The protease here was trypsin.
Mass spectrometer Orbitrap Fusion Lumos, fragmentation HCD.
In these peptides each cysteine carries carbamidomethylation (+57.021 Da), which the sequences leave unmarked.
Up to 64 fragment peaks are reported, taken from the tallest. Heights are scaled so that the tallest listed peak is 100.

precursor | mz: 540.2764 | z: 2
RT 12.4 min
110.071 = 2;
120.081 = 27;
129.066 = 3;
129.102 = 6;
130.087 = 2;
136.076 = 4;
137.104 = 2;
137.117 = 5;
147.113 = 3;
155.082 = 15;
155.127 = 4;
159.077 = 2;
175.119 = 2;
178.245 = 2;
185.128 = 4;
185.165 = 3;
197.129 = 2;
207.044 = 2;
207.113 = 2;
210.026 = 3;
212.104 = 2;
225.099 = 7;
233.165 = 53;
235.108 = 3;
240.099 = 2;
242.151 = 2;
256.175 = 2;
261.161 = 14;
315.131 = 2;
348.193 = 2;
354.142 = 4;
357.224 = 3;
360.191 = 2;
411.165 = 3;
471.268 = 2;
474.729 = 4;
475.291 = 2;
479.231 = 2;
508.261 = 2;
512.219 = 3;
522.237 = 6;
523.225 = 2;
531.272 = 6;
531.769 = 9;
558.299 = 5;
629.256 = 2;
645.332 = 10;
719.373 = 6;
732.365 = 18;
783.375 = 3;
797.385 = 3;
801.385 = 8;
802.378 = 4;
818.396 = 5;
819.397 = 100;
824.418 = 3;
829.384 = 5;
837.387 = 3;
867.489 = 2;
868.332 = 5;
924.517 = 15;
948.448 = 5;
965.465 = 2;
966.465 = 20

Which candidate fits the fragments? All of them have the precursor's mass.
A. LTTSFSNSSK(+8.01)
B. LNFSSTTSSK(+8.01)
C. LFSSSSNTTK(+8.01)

Answer: C

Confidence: 0.99
Assigned peaks:
155.127  y1
256.175  y2
357.224  y3
471.268  y4
558.299  y5
645.332  y6
732.365  y7
819.397  y8
966.465  y9
261.161  b2
348.193  b3
137.117  y1-H2O
801.385  y8-H2O
948.448  y9-H2O
474.729  y9-H2O^2
233.165  a2
531.272  parent-H2O^2
531.769  parent-NH3^2
207.113  internal FS-CO
235.108  internal FS
120.081  imm(F)